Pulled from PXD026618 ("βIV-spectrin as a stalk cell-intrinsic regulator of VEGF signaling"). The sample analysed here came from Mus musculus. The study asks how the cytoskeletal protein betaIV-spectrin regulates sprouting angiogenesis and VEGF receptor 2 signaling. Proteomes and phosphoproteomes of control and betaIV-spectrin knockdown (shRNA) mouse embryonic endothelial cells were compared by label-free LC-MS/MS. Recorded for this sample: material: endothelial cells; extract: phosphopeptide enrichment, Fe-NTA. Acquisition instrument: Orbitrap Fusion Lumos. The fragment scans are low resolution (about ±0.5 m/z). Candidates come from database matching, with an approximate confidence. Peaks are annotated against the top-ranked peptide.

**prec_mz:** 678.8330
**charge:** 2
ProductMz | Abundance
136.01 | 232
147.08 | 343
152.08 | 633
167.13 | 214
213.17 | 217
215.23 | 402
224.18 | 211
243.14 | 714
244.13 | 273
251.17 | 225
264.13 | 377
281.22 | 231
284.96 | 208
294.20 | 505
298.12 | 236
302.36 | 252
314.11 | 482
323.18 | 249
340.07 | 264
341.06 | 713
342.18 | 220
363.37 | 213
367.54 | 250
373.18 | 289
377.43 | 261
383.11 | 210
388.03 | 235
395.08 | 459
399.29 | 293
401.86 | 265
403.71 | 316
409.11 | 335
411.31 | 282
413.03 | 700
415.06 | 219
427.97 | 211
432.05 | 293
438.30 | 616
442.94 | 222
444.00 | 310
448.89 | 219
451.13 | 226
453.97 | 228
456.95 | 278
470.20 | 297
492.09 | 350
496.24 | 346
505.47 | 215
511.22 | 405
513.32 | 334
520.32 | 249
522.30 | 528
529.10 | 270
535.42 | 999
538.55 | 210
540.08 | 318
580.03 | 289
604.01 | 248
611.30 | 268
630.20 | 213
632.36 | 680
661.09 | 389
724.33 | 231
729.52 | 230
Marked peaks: 147.08 [y1 +K]; 244.13 [y2 +P]; 341.06 [y3 +P]; 438.30 [y4 +P]; 535.42 [y5 +P]; 632.36 [y6 +P]; 729.52 [y7 +P]; 448.89 [y8(2+) +S(+79.97)]; 522.30 [y9(2+) +F]; 243.14 [b2 +LE]; 314.11 [b3 +A]; 323.18 [y3-18]; 724.33 [b7-98]; 215.23 [a2]
Leading candidate: LEAFS(+79.97)PPPPPPK (99%)
Modifications: phosphorylation on S5; Chemical formula: C62H94N13O19P; Calculated mass: 1355.6527 Da; Matched intensity: 32%; Bonds covered: 10 of 11; Neutral mass: 1355.651 Da